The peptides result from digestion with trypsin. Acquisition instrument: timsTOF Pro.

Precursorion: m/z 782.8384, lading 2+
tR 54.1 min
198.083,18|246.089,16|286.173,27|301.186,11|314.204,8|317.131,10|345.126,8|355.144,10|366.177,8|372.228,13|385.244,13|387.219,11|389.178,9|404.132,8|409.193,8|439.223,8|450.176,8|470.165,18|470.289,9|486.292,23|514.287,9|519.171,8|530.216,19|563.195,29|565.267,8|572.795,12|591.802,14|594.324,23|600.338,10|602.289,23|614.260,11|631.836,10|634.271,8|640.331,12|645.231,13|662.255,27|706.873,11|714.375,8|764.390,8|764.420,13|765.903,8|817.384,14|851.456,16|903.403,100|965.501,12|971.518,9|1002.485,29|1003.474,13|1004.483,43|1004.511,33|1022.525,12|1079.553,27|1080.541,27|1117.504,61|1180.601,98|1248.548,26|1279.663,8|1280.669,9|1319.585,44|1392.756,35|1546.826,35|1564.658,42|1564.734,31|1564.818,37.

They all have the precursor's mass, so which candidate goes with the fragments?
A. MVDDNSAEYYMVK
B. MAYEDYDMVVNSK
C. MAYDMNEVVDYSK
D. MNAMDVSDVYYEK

Option D. b and y ions that find a matching peak: 1 for A, 0 for B, 0 for C and 11 for D.

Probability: 99%
Annotated peaks: 439.223 is y3 | 602.289 is y4 | 903.403 is y7 | 1002.485 is y8 | 1117.504 is y9 | 1248.548 is y10 | 1319.585 is y11 | 246.089 is b2 | 317.131 is b3 | 563.195 is b5 | 662.255 is b6 | 645.231 is b6-NH3 | 634.271 is a6 | 1564.658 is prec
Apparently also in the isolation window: TAIVTGGNSGLGFATAK (2+, m/z 782.92): 385.244 is b4 | 486.292 is b5 | 594.324 is y6 | 600.338 is b7 | 714.375 is b8 | 965.501 is y10 | 971.518 is b11 | 1022.525 is y11 | 1079.553 is y12 | 1180.601 is y13 | 1279.663 is y14 | 1392.756 is y15